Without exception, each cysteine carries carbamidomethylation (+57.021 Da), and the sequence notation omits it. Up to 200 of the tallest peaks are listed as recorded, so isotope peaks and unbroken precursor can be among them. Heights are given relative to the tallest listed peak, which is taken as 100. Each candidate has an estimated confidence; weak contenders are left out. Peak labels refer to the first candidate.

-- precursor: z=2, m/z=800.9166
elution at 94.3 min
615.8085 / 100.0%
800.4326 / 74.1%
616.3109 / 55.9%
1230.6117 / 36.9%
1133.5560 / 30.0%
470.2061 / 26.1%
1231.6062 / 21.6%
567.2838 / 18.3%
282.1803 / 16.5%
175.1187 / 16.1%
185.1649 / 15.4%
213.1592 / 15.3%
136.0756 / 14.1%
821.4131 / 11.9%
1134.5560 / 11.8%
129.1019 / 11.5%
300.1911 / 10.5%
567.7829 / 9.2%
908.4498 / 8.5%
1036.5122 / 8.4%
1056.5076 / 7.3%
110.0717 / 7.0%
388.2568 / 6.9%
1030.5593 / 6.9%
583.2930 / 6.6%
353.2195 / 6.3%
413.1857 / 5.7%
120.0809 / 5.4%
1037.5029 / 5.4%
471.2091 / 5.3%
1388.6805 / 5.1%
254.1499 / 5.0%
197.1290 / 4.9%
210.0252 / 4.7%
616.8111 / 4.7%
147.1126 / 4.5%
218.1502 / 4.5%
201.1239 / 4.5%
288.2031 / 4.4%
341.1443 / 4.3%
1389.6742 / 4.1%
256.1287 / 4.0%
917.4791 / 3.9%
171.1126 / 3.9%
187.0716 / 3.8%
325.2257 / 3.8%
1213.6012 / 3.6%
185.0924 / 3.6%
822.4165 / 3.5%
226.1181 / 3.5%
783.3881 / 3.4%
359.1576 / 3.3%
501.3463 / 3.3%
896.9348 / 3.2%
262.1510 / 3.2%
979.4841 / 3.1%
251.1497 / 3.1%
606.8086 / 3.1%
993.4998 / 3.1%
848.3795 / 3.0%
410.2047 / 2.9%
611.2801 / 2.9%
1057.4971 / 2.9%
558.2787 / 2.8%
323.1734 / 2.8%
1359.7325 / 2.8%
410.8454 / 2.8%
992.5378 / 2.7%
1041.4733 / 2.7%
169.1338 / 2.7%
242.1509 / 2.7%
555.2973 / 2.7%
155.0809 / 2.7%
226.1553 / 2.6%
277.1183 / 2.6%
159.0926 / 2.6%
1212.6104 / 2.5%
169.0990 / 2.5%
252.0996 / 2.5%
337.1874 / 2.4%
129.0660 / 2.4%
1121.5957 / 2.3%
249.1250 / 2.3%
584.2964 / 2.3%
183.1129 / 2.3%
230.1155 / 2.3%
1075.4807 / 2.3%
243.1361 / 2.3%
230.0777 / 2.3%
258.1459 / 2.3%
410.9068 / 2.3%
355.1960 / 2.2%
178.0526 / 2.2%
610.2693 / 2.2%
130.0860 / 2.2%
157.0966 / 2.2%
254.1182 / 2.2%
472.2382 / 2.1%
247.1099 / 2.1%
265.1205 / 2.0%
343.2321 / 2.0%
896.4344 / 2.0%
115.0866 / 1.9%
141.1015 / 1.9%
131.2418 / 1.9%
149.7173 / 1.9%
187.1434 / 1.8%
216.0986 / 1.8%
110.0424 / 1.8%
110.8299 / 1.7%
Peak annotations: 120.0809 = imm. F, 129.0660 = int GA, 141.1015 = int AP-CO, 155.0809 = int PG, 157.0966 = int SP-CO, 169.0990 = int AP, 175.1187 = y1+, 183.1129 = int LS-H2O, 185.0924 = int SP, 185.1649 = a2+, 201.1239 = int LS, 213.1592 = b2+, 216.0986 = int GAS, 226.1181 = int PGA, 256.1287 = int SAP, 282.1803 = b3-H2O+, 300.1911 = b3+, 323.1734 = int APPG, 353.2195 = b4-H2O+, 410.2047 = int PPGAS, 558.2787 = y11-H2O++, 567.2838 = y11++, 567.7829 = y11++ M+1, 606.8086 = y12-H2O++, 611.2801 = y5+, 615.8085 = y12++, 616.3109 = y12++ M+1, 616.8111 = y12++ M+2, 821.4131 = y7+, 822.4165 = y7+ M+1, 908.4498 = y8+, 979.4841 = y9+, 1036.5122 = y10+, 1133.5560 = y11+, 1134.5560 = y11+ M+1, 1212.6104 = y12-H2O+, 1230.6117 = y12+, 1231.6062 = y12+ M+1, 1388.6805 = y14+, 1389.6742 = y14+ M+1
Hits:
#1 VLSAPPGASPISFSDR 0.99
Calculated monoisotopic mass: 1599.8257 Da | Error: -4.4 ppm | Share of listed intensity explained: 58% | Bonds covered: 10 of 15 | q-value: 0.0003

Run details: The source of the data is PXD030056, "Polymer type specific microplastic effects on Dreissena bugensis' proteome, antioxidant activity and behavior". The material is from Dreissena rostriformis bugensis. Sample details: material: digestive gland. Digestion protease: trypsin. Instrument for these spectra: Q Exactive HF-X.